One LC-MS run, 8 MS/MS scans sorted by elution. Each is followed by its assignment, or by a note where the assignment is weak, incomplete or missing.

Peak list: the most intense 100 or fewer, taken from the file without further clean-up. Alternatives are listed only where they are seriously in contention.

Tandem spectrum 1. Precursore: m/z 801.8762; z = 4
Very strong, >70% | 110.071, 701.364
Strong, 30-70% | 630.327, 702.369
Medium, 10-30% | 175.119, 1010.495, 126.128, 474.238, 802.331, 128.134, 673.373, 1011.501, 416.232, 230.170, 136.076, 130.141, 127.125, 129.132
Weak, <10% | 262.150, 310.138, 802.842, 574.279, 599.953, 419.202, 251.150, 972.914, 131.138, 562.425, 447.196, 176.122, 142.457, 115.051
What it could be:
1) [+229.1629]-EDVGAPPDHLWVHQEGVY[+79.9663]RDEYQR: 0.55
2) [+229.1629]-EDVGAPPDHLWVHQEGVYRDEY[+79.9663]QR: 0.35
Same sequence; the site is what is uncertain.
Fragment assignments (top candidate): H immonium 110.071, reporter ion 126.128, reporter ion 127.125, reporter ion 128.134, reporter ion 129.132, reporter ion 130.141, reporter ion 131.138, Y immonium 136.076, y1 175.119, y1 iso1 176.122, intact tag 230.170, internal HL 251.150, internal PPD 310.138, internal PPDH 447.196, b2 474.238, b9++ 574.279, b4 630.327, a5 673.373, b5 701.364, b5 iso1 702.369, y14++ 972.914, b8 1010.495, b8 iso1 1011.501

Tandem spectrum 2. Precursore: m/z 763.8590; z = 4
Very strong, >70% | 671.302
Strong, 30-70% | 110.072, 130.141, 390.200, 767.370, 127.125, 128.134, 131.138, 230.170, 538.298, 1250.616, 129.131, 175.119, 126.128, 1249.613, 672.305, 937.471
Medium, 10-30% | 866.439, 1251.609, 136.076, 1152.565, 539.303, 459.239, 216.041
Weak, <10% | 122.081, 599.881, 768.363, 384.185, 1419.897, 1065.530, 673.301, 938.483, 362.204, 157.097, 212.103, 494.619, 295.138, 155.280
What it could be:
1) [+229.1629]-C[+57.0215]PS[+79.9663]DPY[+79.9663]K[+229.1629]HSLPSQAVNDSYLR: 0.70
2) [+229.1629]-C[+57.0215]PS[+79.9663]DPYK[+229.1629]HS[+79.9663]LPSQAVNDSYLR: 0.20
3) [+229.1629]-C[+57.0215]PSDPY[+79.9663]K[+229.1629]HS[+79.9663]LPSQAVNDSYLR: 0.05
Same sequence; the site is what is uncertain.
Fragment assignments (top candidate): H immonium 110.072, reporter ion 126.128, reporter ion 127.125, reporter ion 128.134, reporter ion 129.131, reporter ion 130.141, reporter ion 131.138, Y immonium 136.076, y1 175.119, Y(ph) immonium 216.041, intact tag 230.170, a1 362.204, y6++ 384.185, b1 390.200, y4 538.298, y4 iso1 539.303, b4-H3PO4 671.302, b4-H3PO4 iso1 672.305, y6 767.370, y7 866.439, y8 937.471, y9 1065.530, y10 1152.565, y11 1249.613, y11 iso1 1250.616, y11 iso2 1251.609

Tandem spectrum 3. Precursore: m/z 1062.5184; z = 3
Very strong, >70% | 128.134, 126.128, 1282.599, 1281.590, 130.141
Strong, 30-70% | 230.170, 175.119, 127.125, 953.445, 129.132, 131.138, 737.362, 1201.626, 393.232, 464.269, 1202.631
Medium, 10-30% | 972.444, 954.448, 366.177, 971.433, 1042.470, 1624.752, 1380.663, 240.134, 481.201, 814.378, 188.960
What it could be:
1) [+229.1629]-YAASDSEPERDELLVPAAAGPY[+79.9663]ATVQR: 0.90
Fragment assignments: reporter ion 126.128, reporter ion 127.125, reporter ion 128.134, reporter ion 129.132, reporter ion 130.141, reporter ion 131.138, y1 175.119, intact tag 230.170, internal PAA 240.134, b1 393.232, b2 464.269, b5 737.362, b7 953.445, b7 iso1 954.448, y8 971.433, y8 iso1 972.444, y9 1042.470, y12 1281.590, y23++ 1282.599, y13 1380.663

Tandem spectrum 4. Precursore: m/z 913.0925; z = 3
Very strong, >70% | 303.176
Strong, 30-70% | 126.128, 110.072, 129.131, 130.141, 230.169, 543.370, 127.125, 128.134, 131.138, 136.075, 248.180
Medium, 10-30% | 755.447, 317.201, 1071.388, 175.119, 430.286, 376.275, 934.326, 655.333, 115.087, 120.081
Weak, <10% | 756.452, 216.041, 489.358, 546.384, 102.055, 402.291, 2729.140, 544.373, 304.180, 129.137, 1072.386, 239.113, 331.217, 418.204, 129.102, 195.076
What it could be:
1) [+229.1629]-SLLPDHTSDNPFLHTY[+79.9663]GDDQR: 0.99
Fragment assignments: H immonium 110.072, F immonium 120.081, reporter ion 126.128, reporter ion 127.125, reporter ion 128.134, reporter ion 129.131, reporter ion 129.137, reporter ion 130.141, reporter ion 131.138, Y immonium 136.075, y1 175.119, Y(ph) immonium 216.041, intact tag 230.169, internal HT 239.113, y2 303.176, y2 iso1 304.180, b1 317.201, a2 402.291, y3 418.204, b2 430.286, b3 543.370, b3 iso1 544.373, b10++ 655.333, b5 755.447, b5 iso1 756.452, y7 934.326, y8 1071.388, y8 iso1 1072.386

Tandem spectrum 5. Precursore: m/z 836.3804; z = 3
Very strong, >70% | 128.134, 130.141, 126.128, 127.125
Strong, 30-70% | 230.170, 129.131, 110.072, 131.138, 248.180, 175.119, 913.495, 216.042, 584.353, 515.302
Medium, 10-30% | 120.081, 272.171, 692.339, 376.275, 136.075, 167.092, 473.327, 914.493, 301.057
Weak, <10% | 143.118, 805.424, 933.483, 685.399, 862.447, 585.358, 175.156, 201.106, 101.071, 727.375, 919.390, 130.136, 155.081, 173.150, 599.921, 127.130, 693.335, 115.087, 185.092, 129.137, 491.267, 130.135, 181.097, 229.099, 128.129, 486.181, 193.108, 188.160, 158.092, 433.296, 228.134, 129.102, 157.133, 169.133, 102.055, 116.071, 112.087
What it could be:
1) [+229.1629]-SSSSNLGADDGY[+79.9663]MPMTPGAALR: 0.90
Fragment assignments: R-NH3 immonium 112.087, reporter ion 126.128, reporter ion 127.125, reporter ion 127.130, reporter ion 128.129, reporter ion 128.134, reporter ion 129.131, reporter ion 129.137, reporter ion 130.135, reporter ion 130.136, reporter ion 130.141, reporter ion 131.138, Y immonium 136.075, y1-NH3 158.092, y1 175.119, Y(ph) immonium 216.042, intact tag 230.170, b3 491.267, y6 584.353, y6 iso1 585.358, y7 685.399, b5 692.339, b6 805.424, b7 862.447, y9 913.495, y9 iso1 914.493, b8 933.483

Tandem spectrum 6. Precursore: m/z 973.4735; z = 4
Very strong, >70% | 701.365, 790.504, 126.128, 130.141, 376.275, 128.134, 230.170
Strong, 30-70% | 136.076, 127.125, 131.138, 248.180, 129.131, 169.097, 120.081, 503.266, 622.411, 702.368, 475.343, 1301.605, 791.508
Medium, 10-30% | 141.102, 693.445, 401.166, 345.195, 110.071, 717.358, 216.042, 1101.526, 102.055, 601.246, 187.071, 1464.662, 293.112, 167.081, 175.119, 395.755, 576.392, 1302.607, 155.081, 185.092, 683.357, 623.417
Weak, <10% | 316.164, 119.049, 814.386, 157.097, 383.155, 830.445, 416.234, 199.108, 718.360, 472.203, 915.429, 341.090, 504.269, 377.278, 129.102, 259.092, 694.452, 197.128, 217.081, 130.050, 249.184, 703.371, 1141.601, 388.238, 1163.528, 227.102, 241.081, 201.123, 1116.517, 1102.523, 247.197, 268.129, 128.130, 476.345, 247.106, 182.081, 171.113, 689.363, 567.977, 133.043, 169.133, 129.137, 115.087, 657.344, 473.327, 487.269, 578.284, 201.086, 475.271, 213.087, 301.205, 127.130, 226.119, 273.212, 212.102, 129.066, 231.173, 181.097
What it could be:
1) [+229.1629]-DASPTPSTDAEYPANGSGADRIY[+79.9663]DLNIPAFVK[+229.1629]: 0.60
2) [+229.1629]-DASPTPSTDAEYPANGS[+79.9663]GADRIYDLNIPAFVK[+229.1629]: 0.25
Same sequence; the site is what is uncertain.
Fragment assignments (top candidate): E immonium 102.055, F immonium 120.081, reporter ion 126.128, reporter ion 127.125, reporter ion 127.130, reporter ion 128.130, reporter ion 128.134, internal GA 129.066, reporter ion 129.131, reporter ion 129.137, reporter ion 130.141, reporter ion 131.138, Y immonium 136.076, internal PA-CO 141.102, internal SP-CO 157.097, internal SP-H2O 167.081, internal PA 169.097, internal PT-CO 171.113, internal PT-H2O 181.097, internal SP 185.092, internal DA 187.071, internal PT 199.108, internal AE 201.086, Y(ph) immonium 216.042, internal TD 217.081, intact tag 230.170, intact tag iso1 231.173, internal EY 293.112, internal PAF 316.164, b1 345.195, y1 376.275, y1 iso1 377.278, a2 388.238, y5++ 395.755, internal PSTD 401.166, b2 416.234, internal PSTDA 472.203, a3 475.271, y2 475.343, y2 iso1 476.345, b3 503.266, b3 iso1 504.269, internal PSTDAE 601.246, y3 622.411, y3 iso1 623.417, b5-H2O 683.357, y4 693.445, y4 iso1 694.452, b5 701.365, b5 iso1 702.368, b5 iso2 703.371, y5 790.504, y5 iso1 791.508, b9 1101.526, b9 iso1 1102.523, b11 1301.605, b11 iso1 1302.607, b12 1464.662

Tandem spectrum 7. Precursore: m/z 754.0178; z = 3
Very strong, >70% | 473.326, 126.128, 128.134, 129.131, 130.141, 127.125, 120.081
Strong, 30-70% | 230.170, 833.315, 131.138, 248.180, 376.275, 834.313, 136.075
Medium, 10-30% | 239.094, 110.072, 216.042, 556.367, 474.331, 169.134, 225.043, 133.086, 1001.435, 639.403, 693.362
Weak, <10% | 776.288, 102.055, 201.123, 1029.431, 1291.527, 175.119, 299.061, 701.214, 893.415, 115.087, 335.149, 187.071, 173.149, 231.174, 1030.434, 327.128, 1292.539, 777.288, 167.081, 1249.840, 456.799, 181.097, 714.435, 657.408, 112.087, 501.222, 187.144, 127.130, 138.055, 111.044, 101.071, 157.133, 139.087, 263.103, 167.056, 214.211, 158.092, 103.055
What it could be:
1) [+229.1629]-GMY[+79.9663]DGPVFDLTTT[+79.9663]PK[+229.1629]: 0.95
Fragment assignments: F immonium 120.081, reporter ion 126.128, reporter ion 127.125, reporter ion 127.130, reporter ion 128.134, reporter ion 129.131, reporter ion 130.141, reporter ion 131.138, Y immonium 136.075, Y(ph) immonium 216.042, intact tag 230.170, intact tag iso1 231.174, internal FD 263.103, y1 376.275, y2 473.326, y2 iso1 474.331, y3-H3PO4 556.367, y4-H3PO4 657.408, b4 776.288, b4 iso1 777.288, b5 833.315, b5 iso1 834.313, a7 1001.435, b7 1029.431, b7 iso1 1030.434, b9 1291.527, b9 iso1 1292.539

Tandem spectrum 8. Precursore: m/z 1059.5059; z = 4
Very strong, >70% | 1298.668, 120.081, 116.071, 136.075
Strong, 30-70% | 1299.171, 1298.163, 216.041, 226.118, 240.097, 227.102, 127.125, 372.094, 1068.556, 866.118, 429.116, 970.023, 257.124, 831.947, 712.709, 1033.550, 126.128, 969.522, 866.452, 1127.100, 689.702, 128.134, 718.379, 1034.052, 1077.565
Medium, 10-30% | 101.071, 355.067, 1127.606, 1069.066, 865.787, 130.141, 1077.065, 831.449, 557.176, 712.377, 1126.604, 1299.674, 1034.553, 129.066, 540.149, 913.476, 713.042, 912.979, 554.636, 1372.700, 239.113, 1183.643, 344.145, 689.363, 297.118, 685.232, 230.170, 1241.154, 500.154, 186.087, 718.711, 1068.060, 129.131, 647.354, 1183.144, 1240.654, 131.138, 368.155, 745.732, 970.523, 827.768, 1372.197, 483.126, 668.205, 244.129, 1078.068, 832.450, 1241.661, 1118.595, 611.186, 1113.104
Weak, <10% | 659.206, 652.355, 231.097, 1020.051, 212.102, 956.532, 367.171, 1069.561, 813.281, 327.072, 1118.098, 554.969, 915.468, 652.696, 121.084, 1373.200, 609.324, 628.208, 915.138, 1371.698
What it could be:
1) [+229.1629]-EK[+229.1629]AEERPTFDYLQSVLDDFYTATEGQY[+79.9663]QQQP: 0.70
2) [+229.1629]-EK[+229.1629]AEERPTFDYLQSVLDDFY[+79.9663]TATEGQYQQQP: 0.15
Same sequence; the site is what is uncertain.
Fragment assignments (top candidate): Q immonium 101.071, y1 116.071, F immonium 120.081, F immonium iso1 121.084, reporter ion 126.128, reporter ion 127.125, reporter ion 128.134, reporter ion 129.131, reporter ion 130.141, reporter ion 131.138, Y immonium 136.075, internal GQ 186.087, Y(ph) immonium 216.041, y2-H2O 226.118, y2-NH3 227.102, intact tag 230.170, internal TE 231.097, y2 244.129, internal QQ 257.124, internal LDD 344.145, internal QY[+79.9663] 372.094, internal GQY[+79.9663] 429.116, internal QY[+79.9663]Q 500.154, b10+++ 554.636, b10+++ iso1 554.969, internal GQY[+79.9663]Q 557.176, internal QY[+79.9663]QQ 628.208, b13+++ 689.363, b13+++ iso1 689.702, b14+++ 718.379, b14+++ iso1 718.711, b10++ 831.449, b10++ iso1 831.947, b10++ iso2 832.450, b18+++ 865.787, b18+++ iso1 866.118, b18+++ iso2 866.452, b11++ 912.979, b11++ iso1 913.476, b12++ 969.522, b12++ iso1 970.023, b12++ iso2 970.523, b13++ 1033.550, b13++ iso1 1034.052, b13++ iso2 1034.553, b14-H2O++ 1068.060, b14-NH3++ 1068.556, b14-NH3++ iso1 1069.066, b14-NH3++ iso2 1069.561, b14++ 1077.065, b14++ iso1 1077.565, b14++ iso2 1078.068, b15-NH3++ 1118.098, b15-NH3++ iso1 1118.595, b15++ 1126.604, b15++ iso1 1127.100, b15++ iso2 1127.606, b16++ 1183.144, b16++ iso1 1183.643, b17++ 1240.654, b17++ iso1 1241.154, b17++ iso2 1241.661, b18++ 1298.163, b18++ iso1 1298.668, b18++ iso2 1299.171, b18++ iso3 1299.674, b19++ 1371.698, b19++ iso1 1372.197, b19++ iso2 1372.700, b19++ iso3 1373.200

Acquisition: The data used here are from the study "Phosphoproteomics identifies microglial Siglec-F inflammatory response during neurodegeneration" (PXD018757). The specimen is from Mus musculus. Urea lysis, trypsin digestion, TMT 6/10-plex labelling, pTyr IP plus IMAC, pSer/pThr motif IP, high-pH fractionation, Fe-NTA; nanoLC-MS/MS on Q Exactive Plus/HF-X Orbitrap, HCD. Sample details: method: TMT labelled, phosphopeptide enrichment, LC-MS/MS; extract: phosphotyrosine enrichment. Digestion of the proteins employed trypsin. Peptides were fragmented with HCD.